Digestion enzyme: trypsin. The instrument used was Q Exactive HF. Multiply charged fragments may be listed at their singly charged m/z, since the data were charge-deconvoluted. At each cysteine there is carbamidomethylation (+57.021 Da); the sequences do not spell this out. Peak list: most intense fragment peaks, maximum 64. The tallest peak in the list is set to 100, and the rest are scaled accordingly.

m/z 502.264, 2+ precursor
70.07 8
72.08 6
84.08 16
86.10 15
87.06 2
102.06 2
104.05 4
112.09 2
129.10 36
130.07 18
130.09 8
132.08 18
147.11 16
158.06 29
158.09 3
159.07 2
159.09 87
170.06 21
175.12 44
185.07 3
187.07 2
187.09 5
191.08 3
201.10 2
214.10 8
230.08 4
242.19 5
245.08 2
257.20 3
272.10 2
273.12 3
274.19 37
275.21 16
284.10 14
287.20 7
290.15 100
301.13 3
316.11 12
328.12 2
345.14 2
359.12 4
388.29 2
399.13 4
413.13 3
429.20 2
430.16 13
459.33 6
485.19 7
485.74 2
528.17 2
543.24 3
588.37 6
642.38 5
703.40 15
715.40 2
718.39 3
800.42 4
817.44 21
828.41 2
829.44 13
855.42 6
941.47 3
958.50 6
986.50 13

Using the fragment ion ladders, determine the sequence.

The precursor ion at m/z 502.264 carries charge 2+, so its neutral mass is 1002.513 Da.

y ions, from the C-terminus, starting at water plus a proton (19.018):
y1 147.11: +128.09 = K
y2 275.21: +128.10 = K
y3 388.29: +113.08 = L/I
y4 459.33: +71.04 = A
y5 588.37: +129.04 = E
y6 703.40: +115.03 = D
y7 817.44: +114.04 = N
Step from the last y ion to MH+: 186.08 = W

Answer: the peptide is WNDEAIKK, with calculated mass 1002.513 Da. Note that the steps do not separate L from I.

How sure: near certain
Ions assigned: 159.09: immonium W | 129.10: y1-H2O+ | 817.44: y7+ | 275.21: y2+ | 84.08: immonium K-NH3 | 147.11: y1+ | 86.10: immonium L/I | 703.40: y6+ | 284.10: b2-NH3+ | 430.16: int NDEA | 316.11: int DEA | 130.09: y1-NH3+ | 459.33: y4+ | 588.37: y5+ | 800.42: y7-NH3+ | 359.12: int NDE | 399.13: b3-NH3+ | 257.20: y2-H2O+ | 301.13: b2+ | 388.29: y3+ | 102.06: immonium E | 87.06: immonium N | 528.17: b4-NH3+ | 429.20: int DEAI